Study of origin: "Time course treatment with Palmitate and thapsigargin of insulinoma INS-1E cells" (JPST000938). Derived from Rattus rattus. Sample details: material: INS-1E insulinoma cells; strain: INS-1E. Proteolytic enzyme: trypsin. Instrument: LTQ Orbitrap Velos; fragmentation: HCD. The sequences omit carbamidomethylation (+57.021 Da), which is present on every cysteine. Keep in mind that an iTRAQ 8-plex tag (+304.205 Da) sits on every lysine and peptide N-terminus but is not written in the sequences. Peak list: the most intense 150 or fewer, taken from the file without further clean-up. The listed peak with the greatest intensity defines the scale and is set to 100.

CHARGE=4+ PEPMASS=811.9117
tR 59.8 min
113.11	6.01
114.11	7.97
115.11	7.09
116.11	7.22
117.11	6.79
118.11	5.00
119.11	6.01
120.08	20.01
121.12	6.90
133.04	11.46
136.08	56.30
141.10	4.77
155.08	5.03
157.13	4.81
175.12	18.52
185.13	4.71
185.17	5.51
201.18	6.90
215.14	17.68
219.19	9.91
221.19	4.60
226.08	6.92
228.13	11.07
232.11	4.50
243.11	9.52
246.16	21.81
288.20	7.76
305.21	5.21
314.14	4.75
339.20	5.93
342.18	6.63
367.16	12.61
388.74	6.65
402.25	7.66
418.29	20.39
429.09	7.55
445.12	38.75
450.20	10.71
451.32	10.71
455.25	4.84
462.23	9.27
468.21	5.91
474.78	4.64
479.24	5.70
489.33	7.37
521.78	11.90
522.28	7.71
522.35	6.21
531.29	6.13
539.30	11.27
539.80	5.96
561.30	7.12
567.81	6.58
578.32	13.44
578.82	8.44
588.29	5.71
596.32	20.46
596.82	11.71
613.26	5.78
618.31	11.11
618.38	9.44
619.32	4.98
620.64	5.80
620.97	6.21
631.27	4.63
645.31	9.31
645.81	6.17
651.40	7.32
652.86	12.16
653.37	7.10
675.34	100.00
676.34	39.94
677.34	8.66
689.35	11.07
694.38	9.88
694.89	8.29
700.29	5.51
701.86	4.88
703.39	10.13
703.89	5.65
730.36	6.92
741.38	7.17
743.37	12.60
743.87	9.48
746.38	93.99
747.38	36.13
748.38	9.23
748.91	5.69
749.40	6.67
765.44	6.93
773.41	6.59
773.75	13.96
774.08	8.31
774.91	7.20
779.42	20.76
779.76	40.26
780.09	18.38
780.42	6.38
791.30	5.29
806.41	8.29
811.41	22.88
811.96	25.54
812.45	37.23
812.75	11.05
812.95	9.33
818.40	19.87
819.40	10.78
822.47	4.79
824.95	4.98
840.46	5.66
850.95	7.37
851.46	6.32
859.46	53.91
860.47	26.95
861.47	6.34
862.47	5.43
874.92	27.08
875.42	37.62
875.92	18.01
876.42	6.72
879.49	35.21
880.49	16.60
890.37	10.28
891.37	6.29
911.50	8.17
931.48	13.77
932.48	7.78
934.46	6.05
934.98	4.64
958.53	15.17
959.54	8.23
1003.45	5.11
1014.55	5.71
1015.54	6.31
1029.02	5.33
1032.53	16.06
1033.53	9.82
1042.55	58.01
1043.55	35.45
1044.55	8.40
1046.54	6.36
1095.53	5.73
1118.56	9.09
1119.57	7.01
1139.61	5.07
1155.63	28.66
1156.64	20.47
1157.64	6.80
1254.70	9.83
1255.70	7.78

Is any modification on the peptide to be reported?
No, there is none to report.

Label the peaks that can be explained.
- y1, 175.12
- y2, 288.20
- y3, 402.25
- y4, 531.29
- y6, 675.34
- y7, 746.38
- y8, 859.46
- y9, 958.53
- y10, 1118.56
- y16^2, 874.92
- b1, 418.29
- b2, 489.33
- b4, 765.44
- b5, 822.47
- b6, 879.49
- b7, 1042.55
- b8, 1155.63
- b9, 1254.70
- a7, 1014.55
- PG internal, 155.08
- IA-CO internal, 157.13
- IA internal, 185.13
- VQ internal, 228.13
- QN internal, 243.11
- PDT internal, 314.14
- VQN internal, 342.18
- PGPD internal, 367.16
- PGPDT internal, 468.21
- PGPDTY internal, 631.27
- C(cam) immonium, 133.04
- Y immonium, 136.08
- tag ion, 305.21
- reporter ion, 113.11
- reporter ion, 114.11
- reporter ion, 115.11
- reporter ion, 116.11
- reporter ion, 117.11
- reporter ion, 118.11
- reporter ion, 119.11
- reporter ion, 121.12
- y6+i, 676.34
- y6+2i, 677.34
- y7+i, 747.38
- y7+2i, 748.38
- y8+i, 860.47
- y8+2i, 861.47
- y8+3i, 862.47
- y16^2+i, 875.42
- y16^2+2i, 875.92
- y16^2+3i, 876.42
- b6+i, 880.49
- y9+i, 959.54
- a7+i, 1015.54
- b7+i, 1043.55
- b7+2i, 1044.55
- y10+i, 1119.57
- b8+i, 1156.64
- b8+2i, 1157.64
- b9+i, 1255.70

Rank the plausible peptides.
IAEFGGYIVQNPGPDTYCVIAGSENIR (99%)